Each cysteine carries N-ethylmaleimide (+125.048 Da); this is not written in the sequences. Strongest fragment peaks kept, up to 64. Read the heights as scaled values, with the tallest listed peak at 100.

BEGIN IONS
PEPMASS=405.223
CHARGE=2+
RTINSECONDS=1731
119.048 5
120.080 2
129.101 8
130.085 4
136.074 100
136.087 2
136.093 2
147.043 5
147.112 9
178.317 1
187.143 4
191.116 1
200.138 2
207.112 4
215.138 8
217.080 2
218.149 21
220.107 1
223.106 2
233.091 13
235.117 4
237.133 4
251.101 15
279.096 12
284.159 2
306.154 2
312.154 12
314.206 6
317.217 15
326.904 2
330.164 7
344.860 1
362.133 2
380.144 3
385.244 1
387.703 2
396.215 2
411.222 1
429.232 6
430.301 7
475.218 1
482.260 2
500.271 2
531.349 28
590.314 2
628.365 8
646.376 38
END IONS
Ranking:
#1 YDTLVAK (confident, 99%)
PTMs: none
Molecular formula: C37H60N8O12
Calculated mass: 808.4331 Da
Bonds covered: 6 of 6
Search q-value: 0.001
Observed mass: 808.431 Da
Order not shown by the fragments: none
Identified fragments:
147.112  y1 +K
218.149  y2 +A
317.217  y3 +V
430.301  y4 +L
531.349  y5 +T
646.376  y6 +D
279.096  b2 +YD
380.144  b3 +T
129.101  y1-H2O
130.085  y1-NH3
200.138  y2-H2O
628.365  y6-H2O
362.133  b3-H2O
475.218  b4-H2O
251.101  a2
396.215  precursor-H2O 2+
187.143  internal-TL-CO
215.138  internal-TL
217.080  internal-DT
312.154  internal-DTL-H2O
314.206  internal-TLV
330.164  internal-DTL
385.244  internal-TLVA
429.232  internal-DTLV
136.074  imm. Y

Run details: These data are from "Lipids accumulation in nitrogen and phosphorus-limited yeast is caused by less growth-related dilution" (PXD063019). The study covers Yarrowia lipolytica and Rhodotorula toruloides. Experimental condition: strain: IFO0880; material: cells; method: label-free data-dependent acquisition, Orbitrap Fusion Lumos. The proteins underwent trypsin digestion. Fragmented by HCD.